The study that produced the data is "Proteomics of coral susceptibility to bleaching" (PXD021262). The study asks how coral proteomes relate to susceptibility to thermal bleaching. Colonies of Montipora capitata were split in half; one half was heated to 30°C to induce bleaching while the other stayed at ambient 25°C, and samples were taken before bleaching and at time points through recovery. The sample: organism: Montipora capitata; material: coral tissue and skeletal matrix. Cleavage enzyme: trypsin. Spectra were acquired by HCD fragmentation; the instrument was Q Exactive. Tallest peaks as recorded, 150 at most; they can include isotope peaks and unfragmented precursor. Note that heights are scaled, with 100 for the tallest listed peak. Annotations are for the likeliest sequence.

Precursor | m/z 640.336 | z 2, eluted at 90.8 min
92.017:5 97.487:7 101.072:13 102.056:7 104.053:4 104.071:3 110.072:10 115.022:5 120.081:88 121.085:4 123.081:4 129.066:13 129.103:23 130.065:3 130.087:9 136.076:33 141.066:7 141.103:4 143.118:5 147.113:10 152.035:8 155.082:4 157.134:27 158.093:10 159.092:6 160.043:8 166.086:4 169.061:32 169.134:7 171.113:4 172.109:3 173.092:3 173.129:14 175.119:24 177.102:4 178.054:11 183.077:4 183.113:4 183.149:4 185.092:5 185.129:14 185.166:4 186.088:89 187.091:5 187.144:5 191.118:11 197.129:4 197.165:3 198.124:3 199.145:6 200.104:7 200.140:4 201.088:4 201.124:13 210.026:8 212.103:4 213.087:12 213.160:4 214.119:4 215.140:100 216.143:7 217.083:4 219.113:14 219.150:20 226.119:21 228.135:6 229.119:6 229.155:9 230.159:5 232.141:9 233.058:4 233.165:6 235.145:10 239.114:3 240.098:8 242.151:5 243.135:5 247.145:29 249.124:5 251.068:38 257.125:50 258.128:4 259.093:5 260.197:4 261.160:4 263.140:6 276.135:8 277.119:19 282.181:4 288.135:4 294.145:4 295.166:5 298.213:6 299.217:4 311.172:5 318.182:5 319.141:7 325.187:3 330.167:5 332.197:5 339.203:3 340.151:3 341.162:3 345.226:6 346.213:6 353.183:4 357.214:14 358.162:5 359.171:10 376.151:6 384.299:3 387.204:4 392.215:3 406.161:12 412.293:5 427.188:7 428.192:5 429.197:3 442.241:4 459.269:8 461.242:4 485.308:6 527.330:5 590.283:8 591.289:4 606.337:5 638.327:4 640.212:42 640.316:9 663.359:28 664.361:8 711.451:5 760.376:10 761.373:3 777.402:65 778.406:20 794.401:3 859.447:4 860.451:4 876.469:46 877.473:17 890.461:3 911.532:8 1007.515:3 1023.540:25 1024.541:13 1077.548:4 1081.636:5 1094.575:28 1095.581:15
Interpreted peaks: imm(Q) (101.07) | imm(F) (120.08) | imm(F) iso1 (121.09) | a2+ (158.09) | b2-NH3+ (169.06) | y1+ (175.12) | b2+ (186.09) | b2+ iso1 (187.09) | y2+ (232.14) | b3-H2O+ (239.11) | b3-NH3+ (240.10) | b3+ (257.13) | b3+ iso1 (258.13) | internal-AFV (318.18) | internal-NGF (319.14) | y3+ (345.23) | y4-NH3+ (442.24) | y4+ (459.27) | y5+ (606.34) | y6+ (663.36) | y6+ iso1 (664.36) | y7-NH3+ (760.38) | y7-NH3+ iso1 (761.37) | y7+ (777.40) | y7+ iso1 (778.41) | y8-NH3+ (859.45) | y8-NH3+ iso1 (860.45) | y8+ (876.47) | y8+ iso1 (877.47) | y9+ (1023.54) | y9+ iso1 (1024.54) | y10-NH3+ (1077.55) | y10+ (1094.58) | y10+ iso1 (1095.58)
ID: GQAFVNGFNLGR 99%
Mods: none
Share of listed intensity explained: 40%
Cleavages seen: 10 of 11
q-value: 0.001
Observed mass: 1278.657 Da
Stretches of unproven order: G1-Q2